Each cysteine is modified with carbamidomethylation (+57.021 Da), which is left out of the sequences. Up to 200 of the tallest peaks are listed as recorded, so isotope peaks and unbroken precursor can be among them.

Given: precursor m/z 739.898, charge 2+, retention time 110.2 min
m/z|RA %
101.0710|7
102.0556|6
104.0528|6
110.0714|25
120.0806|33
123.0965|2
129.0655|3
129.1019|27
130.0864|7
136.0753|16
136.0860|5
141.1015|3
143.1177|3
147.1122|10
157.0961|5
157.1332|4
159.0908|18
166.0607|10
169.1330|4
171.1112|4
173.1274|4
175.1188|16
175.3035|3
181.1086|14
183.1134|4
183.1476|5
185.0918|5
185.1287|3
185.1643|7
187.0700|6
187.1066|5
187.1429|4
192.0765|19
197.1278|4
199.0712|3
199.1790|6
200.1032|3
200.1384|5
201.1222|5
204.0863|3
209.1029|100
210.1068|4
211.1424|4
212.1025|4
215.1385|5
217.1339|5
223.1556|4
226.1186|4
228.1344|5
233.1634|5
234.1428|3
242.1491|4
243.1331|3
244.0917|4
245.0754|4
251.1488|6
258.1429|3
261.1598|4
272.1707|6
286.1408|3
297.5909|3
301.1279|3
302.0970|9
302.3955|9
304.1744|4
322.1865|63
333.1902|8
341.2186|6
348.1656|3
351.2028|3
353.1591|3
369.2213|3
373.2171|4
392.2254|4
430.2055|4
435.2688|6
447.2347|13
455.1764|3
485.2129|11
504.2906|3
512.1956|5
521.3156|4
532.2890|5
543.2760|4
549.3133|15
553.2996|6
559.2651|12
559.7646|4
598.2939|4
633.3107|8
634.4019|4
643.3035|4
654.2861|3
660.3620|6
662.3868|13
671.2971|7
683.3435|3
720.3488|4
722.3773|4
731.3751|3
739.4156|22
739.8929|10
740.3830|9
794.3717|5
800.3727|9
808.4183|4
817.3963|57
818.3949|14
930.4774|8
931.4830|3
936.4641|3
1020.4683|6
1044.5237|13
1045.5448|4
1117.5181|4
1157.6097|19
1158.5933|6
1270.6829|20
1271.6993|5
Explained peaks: b2 209.1029 | b3 322.1865 | y6 817.3963 | y1-H2O 129.1019 | Imm-H 110.0714 | y10 1270.6829 | y9 1157.6097 | Imm-W 159.0908 | b5 549.3133 | a2 181.1086 | y6 13C 818.3949 | b6 662.3868 | y8 1044.5237 | y3 447.2347 | int PSWN 485.2129 | y1 147.1122 | prec++ 739.8929 | prec++ 13C 740.3830 | y6-NH3 800.3727 | y2 333.1902 | y7 930.4774 | y4 633.3107 | int PSWNW 671.2971 | y1-NH3 130.0864 | b4 435.2688 | int HL 251.1488 | int LLN 341.2186 | b5-NH3 532.2890 | int PS-CO 157.0961 | int PS 185.0918 | int LN-CO 200.1384 | int IP-CO 183.1476 | y10 13C 1271.6993 | int LN 228.1344 | a6 634.4019 | y3-NH3 430.2055 | b3-H2O 304.1744 | int IP 211.1424 | a5 521.3156 | y5 720.3488 | b2 13C 210.1068 | int HL-CO 223.1556 | prec-NH3++ 731.3751 | int WN 301.1279 | y7 13C 931.4830
Possible peptides:
* AHLLNIPSWNWK	very strong
Modified residues: none
Elemental formula: C71H103N19O16
Matched intensity: 59%
Bonds covered: 10 of 11
Precursor neutral mass: 1477.781 Da

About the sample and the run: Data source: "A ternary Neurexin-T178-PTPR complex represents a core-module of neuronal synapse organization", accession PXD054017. The study's record names Mus musculus and Rattus norvegicus. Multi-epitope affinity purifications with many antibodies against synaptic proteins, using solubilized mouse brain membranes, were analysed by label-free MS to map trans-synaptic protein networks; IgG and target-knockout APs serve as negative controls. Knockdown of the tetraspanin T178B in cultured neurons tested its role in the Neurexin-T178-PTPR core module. Experimental condition: material: brain membrane fraction; treatment: none (input membranes); method: Q Exactive HF-X, HCD top25. For digestion, trypsin was used. Ion dissociation was performed by HCD.